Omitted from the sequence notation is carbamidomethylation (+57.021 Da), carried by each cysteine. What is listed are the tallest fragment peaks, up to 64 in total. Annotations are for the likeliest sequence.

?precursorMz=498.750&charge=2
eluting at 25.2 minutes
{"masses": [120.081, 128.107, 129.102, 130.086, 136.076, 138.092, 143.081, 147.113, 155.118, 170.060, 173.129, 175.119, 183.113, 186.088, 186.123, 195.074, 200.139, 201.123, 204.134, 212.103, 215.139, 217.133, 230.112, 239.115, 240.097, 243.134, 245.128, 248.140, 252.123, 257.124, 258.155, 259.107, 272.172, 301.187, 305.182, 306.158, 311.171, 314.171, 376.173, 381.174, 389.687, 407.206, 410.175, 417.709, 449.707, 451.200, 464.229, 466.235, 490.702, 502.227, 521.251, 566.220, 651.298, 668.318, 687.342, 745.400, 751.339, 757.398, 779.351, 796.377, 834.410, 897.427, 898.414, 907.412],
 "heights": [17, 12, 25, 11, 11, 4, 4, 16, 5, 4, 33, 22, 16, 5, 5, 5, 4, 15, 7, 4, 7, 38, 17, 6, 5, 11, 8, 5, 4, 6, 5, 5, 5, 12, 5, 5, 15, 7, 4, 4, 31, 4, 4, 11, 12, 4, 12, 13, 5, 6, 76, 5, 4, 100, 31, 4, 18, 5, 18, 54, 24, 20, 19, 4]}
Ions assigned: 175.12 [y1+]; 306.16 [y2+]; 407.21 [y3+]; 464.23 [y4+]; 521.25 [y5+]; 668.32 [y6+]; 796.38 [y7+]; 897.43 [y8+]; 201.12 [b2+]; 252.12 [y5-H2O++]; 651.30 [y6-NH3+]; 779.35 [y7-NH3+]; 389.69 [y7-H2O++]; 183.11 [b2-H2O+]; 311.17 [b3-H2O+]; 173.13 [a2+]; 301.19 [a3+]; 212.10 [TQ-H2O internal]; 230.11 [TQ internal]; 120.08 [F immonium]
Interpretation: VTQFGGTMR
Reliability: confident, 99%
Calculated monoisotopic mass: 995.4859 Da | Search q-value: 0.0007 | Measured neutral mass: 995.485 Da | Residues whose order the peaks leave open: none

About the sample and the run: Proteolysis was carried out with trypsin. Precursors were fragmented using HCD; instrument: Orbitrap Exploris 480.